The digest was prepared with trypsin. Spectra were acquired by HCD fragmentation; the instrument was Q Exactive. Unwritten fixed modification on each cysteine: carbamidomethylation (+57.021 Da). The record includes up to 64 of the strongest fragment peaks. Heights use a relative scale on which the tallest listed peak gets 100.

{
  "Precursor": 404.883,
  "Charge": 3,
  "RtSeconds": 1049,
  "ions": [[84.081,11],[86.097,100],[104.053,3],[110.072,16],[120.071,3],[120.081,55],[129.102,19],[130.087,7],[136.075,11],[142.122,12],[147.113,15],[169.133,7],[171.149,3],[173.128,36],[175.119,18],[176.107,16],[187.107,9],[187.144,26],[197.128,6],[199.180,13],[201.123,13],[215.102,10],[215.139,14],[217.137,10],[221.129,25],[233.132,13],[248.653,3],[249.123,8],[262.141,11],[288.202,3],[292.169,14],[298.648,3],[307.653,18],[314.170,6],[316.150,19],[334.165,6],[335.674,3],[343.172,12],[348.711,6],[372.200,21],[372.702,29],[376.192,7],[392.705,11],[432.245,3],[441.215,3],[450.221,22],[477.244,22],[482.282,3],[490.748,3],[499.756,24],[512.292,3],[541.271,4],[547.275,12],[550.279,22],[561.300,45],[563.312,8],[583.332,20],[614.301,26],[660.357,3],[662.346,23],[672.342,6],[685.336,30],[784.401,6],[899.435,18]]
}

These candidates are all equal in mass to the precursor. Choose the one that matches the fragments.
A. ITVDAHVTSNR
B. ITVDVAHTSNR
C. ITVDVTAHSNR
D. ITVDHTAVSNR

Best fit: B

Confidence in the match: secure, 99%
Fragment annotation: 86.097 [immonium L/I]; 110.072 [immonium H]; 173.128 [int(TV-CO)]; 175.119 [y1]; 187.107 [int(VD-CO)]; 187.144 [a2]; 197.128 [b2-H2O]; 201.123 [int(TV)]; 215.102 [int(VD)]; 215.139 [b2]; 298.648 [y5-H2O 2+]; 307.653 [y5 2+]; 314.170 [int(VDV)]; 316.150 [int(TVD)]; 334.165 [y6-H2O 2+]; 343.172 [y6 2+]; 376.192 [y3]; 392.705 [y7 2+]; 441.215 [y8-H2O 2+]; 450.221 [y8 2+]; 477.244 [y4]; 490.748 [y9-H2O 2+]; 499.756 [y9 2+]; 541.271 [y10-H2O 2+]; 550.279 [y10 2+]; 614.301 [y5]; 685.336 [y6]; 784.401 [y7]; 899.435 [y8]